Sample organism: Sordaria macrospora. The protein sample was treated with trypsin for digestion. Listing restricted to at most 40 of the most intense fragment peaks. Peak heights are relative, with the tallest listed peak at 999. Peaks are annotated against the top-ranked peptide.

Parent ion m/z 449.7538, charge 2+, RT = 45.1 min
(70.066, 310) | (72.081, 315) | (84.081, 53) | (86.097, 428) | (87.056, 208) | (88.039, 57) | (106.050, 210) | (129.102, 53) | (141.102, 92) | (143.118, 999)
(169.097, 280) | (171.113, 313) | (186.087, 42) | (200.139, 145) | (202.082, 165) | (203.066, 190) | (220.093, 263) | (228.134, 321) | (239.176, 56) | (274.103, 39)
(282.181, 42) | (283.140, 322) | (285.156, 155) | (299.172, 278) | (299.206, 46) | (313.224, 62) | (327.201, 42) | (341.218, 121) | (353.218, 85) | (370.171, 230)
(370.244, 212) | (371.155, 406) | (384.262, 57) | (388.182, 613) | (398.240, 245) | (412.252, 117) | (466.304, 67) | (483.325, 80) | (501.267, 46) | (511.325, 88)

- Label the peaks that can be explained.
  70.066  immonium P
72.081  immonium V
86.097  immonium L/I
87.056  immonium N
88.039  y1-H2O
106.050  y1
141.102  internal-PA-CO
143.118  a2
169.097  internal-PA
171.113  b2
186.087  internal-AN
200.139  a3
202.082  y2-H2O
203.066  y2-NH3
220.093  y2
228.134  b3
274.103  y3-NH3
282.181  internal-IPA
283.140  internal-PAN
285.156  b4
327.201  internal-VGGI
341.218  internal-GGII
370.171  y4-H2O
370.244  a5
371.155  y4-NH3
388.182  y4
398.240  b5
483.325  a6
501.267  y5
511.325  b6

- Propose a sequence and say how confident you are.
    AVGGIIPANS (0.99)